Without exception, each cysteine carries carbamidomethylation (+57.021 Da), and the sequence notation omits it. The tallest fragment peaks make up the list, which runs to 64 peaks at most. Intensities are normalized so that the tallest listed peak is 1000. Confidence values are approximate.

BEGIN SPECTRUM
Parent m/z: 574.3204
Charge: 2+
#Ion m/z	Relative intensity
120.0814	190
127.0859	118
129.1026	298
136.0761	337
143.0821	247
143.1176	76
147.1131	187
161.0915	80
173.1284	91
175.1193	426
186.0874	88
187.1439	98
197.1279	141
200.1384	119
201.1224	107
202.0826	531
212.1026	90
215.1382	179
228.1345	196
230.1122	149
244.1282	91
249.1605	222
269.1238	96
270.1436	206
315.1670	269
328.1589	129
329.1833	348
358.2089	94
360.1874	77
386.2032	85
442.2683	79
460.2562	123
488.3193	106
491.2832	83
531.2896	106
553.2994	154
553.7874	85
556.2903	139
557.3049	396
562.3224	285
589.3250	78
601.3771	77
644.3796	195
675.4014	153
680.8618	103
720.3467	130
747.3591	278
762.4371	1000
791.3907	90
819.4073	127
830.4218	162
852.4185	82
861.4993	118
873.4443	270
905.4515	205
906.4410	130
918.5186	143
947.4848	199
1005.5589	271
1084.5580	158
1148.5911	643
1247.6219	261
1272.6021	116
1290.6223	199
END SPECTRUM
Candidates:
#1 AASGVSLAGTSVK (secure, 99%)
Explained intensity: 33%
Residues the ladder does not order: G9-V12
Ion assignments:
129.1026  y_1-H2O
143.0821  b_2
147.1131  y_1
212.1026  b_3-H2O
230.1122  b_3
244.1282  internal-SGV
269.1238  b_4-H2O
315.1670  internal-ASGV
329.1833  internal-SLAG
358.2089  a_5
386.2032  b_5
491.2832  y_5
562.3224  y_6
675.4014  y_7
762.4371  y_8
861.4993  y_9
918.5186  y_10
1005.5589  y_11

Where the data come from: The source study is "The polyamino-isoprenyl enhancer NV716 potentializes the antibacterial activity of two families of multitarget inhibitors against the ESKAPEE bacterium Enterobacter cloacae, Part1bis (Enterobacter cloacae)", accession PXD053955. Sample species: Enterobacter cloacae. Experimental condition: strain: ATCC 23355; material: cell lysate; extract: streptavidin enrichment of click-labelled proteins. Digested with trypsin. Instrument | Q Exactive Plus. Charge deconvolution was applied to those fragments whose charge was readable.